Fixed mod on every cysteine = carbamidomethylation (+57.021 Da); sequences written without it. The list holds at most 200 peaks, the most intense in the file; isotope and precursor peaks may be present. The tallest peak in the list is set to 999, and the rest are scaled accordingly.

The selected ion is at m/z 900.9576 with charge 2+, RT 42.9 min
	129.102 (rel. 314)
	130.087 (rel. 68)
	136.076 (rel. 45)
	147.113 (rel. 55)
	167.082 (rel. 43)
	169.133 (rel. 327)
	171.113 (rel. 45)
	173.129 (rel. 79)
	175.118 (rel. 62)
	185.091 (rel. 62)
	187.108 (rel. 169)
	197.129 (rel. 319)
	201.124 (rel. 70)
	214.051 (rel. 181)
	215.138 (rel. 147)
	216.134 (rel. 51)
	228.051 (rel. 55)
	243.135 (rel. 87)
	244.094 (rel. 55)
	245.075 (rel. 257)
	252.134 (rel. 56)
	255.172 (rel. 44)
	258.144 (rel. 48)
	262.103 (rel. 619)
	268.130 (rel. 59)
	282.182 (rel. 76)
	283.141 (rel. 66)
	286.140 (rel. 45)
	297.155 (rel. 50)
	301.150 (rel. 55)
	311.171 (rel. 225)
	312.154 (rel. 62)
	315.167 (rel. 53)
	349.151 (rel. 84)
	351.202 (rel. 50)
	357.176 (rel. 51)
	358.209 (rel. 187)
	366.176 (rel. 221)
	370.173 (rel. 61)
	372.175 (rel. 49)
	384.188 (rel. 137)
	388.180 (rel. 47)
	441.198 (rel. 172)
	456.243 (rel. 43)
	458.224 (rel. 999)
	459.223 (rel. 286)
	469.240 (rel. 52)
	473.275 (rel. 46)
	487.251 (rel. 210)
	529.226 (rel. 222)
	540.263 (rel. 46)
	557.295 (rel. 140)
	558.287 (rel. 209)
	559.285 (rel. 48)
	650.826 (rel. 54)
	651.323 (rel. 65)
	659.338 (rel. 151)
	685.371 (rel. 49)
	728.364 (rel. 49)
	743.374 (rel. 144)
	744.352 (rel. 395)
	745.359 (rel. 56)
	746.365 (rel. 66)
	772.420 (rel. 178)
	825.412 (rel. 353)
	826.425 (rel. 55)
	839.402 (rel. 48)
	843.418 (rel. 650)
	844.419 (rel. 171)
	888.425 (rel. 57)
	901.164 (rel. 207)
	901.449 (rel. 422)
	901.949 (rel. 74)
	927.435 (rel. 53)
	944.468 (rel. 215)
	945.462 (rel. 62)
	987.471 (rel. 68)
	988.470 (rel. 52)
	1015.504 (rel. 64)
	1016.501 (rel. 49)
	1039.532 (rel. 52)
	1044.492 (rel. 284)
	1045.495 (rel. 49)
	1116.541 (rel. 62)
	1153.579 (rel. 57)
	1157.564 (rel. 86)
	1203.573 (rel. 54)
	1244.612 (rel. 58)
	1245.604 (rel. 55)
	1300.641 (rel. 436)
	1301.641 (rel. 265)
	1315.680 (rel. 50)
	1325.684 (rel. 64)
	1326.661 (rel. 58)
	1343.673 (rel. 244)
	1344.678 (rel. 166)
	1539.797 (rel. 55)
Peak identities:
* 187.108 = b2
* 244.094 = y2-H2O
* 245.075 = y2-NH3
* 258.144 = int(SIG)
* 262.103 = y2
* 268.130 = int(PST-H2O)
* 282.182 = b3-H2O
* 286.140 = int(PST)
* 311.171 = int(PVN)
* 315.167 = int(SIGG)
* 357.176 = int(PSTA)
* 388.180 = int(GDSK)
* 441.198 = y4-NH3
* 458.224 = y4
* 529.226 = int(PSTAGD)
* 540.263 = y5-NH3
* 557.295 = y5
* 650.826 = y13++
* 651.323 = y13++ M+1
* 772.420 = y7
* 927.435 = y9-NH3
* 944.468 = y9
* 1015.504 = y10
* 1016.501 = y10 M+1
* 1116.541 = y11
* 1203.573 = y12
* 1244.612 = b14
* 1300.641 = y13
* 1301.641 = y13 M+1
* 1315.680 = a15
* 1325.684 = b15-H2O
* 1326.661 = b15-NH3
* 1343.673 = b15
* 1344.678 = b15 M+1
* 1539.797 = b17
Candidate: VSIGGSPSTAGDSKVPVNE - 90%
Mods: none | Mass error: +5.8 ppm | Explained intensity: 41% | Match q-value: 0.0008 | From protein: Uncharacterized protein (DPMN_150834, A0A9D4J6Q1) | Precursor neutral mass: 1799.901 Da | Residues whose order the peaks leave open: V1-S2, I3-S6, G11-D12, S13-K14, P16-V17, N18-E19

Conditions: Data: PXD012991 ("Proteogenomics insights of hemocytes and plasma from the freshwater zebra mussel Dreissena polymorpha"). Organism(s): Dreissena polymorpha. Enzyme used for proteolysis: trypsin. Tandem mass spectra were obtained on Q Exactive.